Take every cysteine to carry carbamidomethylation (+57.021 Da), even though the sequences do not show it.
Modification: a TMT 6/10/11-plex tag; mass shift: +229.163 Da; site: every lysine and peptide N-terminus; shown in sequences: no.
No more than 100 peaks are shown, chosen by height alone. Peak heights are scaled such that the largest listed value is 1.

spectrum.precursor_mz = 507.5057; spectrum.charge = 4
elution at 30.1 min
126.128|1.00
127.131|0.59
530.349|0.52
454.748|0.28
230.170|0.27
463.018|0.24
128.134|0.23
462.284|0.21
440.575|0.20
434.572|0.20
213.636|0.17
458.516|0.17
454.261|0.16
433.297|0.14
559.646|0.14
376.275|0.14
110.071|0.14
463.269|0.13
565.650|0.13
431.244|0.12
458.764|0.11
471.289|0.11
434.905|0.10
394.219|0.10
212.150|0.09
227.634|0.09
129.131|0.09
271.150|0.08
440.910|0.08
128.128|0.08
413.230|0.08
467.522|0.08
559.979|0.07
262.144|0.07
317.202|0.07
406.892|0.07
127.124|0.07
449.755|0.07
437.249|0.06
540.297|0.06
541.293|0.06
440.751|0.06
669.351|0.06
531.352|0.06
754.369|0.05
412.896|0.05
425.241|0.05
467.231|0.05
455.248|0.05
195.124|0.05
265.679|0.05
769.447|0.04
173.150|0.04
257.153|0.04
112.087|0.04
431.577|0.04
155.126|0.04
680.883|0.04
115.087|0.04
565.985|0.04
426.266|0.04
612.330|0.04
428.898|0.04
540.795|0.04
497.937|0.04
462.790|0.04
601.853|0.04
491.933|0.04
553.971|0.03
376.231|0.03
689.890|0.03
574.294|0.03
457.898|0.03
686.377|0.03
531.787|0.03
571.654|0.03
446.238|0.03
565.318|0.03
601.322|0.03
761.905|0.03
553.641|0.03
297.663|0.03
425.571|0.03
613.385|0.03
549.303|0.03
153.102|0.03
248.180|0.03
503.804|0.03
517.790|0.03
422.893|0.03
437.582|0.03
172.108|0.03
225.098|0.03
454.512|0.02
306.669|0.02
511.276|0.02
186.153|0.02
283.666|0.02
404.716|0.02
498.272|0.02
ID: SHSAGRT[Phospho]PGRT[Phospho]PGK
Reliability: near certain
Alternatives: none in contention
Modified residues: phosphorylation on T7 and phosphorylation on T11 | Chemical formula: C73[13C]8H139N25[15N]2O29P2 | Calculated mass: 2025.9916 Da | Explained intensity: 55% | Bond coverage: 10 of 13 | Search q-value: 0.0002 | Taxon: Homo sapiens | Order taken from the database: P8-T11
Ion assignments: {"376.28": "y1+", "433.30": "y2+", "530.35": "y3+", "265.68": "y3++", "511.28": "y7++", "317.20": "b1+", "454.26": "b2+", "227.63": "b2++", "541.29": "b3+", "271.15": "b3++", "612.33": "b4+", "306.67": "b4++", "669.35": "b5+", "413.23": "b6++", "613.39": "y4-H3PO4+", "462.28": "y7-H3PO4++", "262.14": "b3-H2O++", "297.66": "b4-H2O++", "404.72": "b6-NH3++", "454.75": "b7-H3PO4++", "531.79": "b9-H3PO4++", "426.27": "a2+", "110.07": "H immonium", "112.09": "R-NH3 immonium", "230.17": "tag ion", "126.13": "reporter ion", "127.12": "reporter ion", "127.13": "reporter ion", "128.13": "reporter ion", "128.13": "reporter ion", "129.13": "reporter ion", "455.25": "b7-H3PO4++ M+1", "462.79": "y7-H3PO4++ M+1", "531.35": "y3+ M+1"}

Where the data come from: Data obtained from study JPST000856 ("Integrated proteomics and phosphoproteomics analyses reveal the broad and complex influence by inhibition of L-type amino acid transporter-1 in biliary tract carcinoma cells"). Source species: Homo sapiens. Sample details: strain: HuCCT1; material: biliary tract cancer cells; extract: IMAC phosphopeptide enrichment. The peptides result from digestion with trypsin. MS used: Q Exactive.